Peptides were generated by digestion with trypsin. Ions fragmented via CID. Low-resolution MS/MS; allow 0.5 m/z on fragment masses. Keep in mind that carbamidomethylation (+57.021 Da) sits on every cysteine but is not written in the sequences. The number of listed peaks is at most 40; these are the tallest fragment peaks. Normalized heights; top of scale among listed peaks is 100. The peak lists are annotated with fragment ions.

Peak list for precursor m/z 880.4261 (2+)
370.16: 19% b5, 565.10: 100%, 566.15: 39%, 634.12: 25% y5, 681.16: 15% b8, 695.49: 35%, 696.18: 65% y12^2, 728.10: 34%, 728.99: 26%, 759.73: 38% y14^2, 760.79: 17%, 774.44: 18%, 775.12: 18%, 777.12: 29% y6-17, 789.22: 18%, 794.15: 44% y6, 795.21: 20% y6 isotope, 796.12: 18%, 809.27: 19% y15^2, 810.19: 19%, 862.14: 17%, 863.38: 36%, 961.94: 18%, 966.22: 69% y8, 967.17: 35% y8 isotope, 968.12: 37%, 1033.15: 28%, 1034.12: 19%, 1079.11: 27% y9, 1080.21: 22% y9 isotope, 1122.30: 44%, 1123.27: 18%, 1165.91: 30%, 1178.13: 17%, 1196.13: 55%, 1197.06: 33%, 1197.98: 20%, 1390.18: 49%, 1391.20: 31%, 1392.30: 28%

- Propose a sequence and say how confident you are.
  AAVGAPDVLGDCPFSQR 99%

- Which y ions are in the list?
  y5, y6, y8, y9, y12, y14 and y15.

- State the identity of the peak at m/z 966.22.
  Identity of m/z 966.22: y8 - the last 8 residues (GDCPFSQR), charge 1+.

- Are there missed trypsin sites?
  Count: 0.

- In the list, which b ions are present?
  b5 and b8.